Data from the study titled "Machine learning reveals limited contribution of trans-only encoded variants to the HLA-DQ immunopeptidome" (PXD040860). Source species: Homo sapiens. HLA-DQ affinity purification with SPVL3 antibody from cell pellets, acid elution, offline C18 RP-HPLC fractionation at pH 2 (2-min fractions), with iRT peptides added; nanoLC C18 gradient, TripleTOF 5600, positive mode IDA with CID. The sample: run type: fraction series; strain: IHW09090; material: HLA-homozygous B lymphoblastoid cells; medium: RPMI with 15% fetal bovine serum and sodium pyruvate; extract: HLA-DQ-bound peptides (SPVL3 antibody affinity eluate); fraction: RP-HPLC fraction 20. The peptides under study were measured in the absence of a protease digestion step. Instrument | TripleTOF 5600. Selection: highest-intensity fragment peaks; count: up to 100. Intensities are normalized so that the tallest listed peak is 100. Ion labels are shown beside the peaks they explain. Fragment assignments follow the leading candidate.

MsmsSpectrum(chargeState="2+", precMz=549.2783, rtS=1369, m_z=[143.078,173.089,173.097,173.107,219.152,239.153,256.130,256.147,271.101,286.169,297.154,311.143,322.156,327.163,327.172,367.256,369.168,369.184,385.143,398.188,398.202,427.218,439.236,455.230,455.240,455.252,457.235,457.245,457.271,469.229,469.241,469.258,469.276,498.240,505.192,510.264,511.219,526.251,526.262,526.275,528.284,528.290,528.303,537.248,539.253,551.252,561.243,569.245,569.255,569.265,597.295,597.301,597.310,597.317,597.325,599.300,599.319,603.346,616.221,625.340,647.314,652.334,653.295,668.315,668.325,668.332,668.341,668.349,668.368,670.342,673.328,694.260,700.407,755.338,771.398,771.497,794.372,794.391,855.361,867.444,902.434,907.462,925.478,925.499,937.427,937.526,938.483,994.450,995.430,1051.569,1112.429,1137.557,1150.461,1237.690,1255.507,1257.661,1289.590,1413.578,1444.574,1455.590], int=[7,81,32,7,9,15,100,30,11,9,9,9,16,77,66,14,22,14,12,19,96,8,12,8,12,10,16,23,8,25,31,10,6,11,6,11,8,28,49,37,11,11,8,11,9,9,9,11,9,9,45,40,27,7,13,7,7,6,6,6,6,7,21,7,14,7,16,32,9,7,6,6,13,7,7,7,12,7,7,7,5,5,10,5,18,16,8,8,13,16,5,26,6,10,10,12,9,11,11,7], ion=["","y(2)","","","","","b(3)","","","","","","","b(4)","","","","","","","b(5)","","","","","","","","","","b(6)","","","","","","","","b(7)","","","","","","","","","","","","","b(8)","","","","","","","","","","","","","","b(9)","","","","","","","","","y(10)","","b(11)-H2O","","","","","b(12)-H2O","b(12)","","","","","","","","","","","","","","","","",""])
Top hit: (+42.01)-AAAAAAGAASGLPG (strong)
Mods: acetylation on the N-terminus
Matched intensity: 31%
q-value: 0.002
Order taken from the database: A1-A3, S10-L12, P13-G14